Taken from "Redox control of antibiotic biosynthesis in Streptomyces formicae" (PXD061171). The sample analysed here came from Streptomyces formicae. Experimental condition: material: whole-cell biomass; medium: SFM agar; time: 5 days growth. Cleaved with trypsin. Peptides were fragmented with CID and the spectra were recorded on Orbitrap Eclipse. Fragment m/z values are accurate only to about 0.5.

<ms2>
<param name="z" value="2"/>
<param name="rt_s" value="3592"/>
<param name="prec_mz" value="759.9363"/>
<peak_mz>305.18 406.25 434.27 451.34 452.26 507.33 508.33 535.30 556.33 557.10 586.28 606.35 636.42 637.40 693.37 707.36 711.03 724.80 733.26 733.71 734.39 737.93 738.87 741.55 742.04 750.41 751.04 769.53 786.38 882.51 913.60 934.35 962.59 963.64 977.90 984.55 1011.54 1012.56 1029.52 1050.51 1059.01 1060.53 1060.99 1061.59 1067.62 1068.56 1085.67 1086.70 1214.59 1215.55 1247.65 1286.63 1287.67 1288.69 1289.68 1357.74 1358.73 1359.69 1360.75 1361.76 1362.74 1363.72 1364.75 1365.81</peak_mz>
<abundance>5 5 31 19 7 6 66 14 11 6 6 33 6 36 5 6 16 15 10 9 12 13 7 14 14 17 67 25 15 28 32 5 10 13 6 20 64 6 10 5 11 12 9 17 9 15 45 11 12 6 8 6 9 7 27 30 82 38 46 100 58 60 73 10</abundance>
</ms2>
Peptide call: [+304.2071]-ETAYLEGK[+304.2071] (prob. 99%)
Theoretical neutral mass: 1517.8587 Da | Precursor error: -0.4 ppm | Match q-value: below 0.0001 | From protein: Transposase (putative) YhgA-like domain-containing protein (KY5_3642c, A0A291QA41) | Taxon: Streptomyces formicae
Fragment matches: {"y1": 451.34, "y2": 508.33, "y3": 637.40, "y4": 750.41, "y5": 913.60, "y6": 984.55, "y7": 1085.67, "b1": 434.27, "b2": 535.30, "b3": 606.35, "b4": 769.53, "b5": 882.51, "b6": 1011.54, "b7": 1068.56, "y7-H2O": 1067.62, "b7-H2O": 1050.51, "a1": 406.25, "a2": 507.33, "p-H2O++": 751.04, "y1 M+1": 452.26, "b6 M+1": 1012.56, "y7 M+1": 1086.70}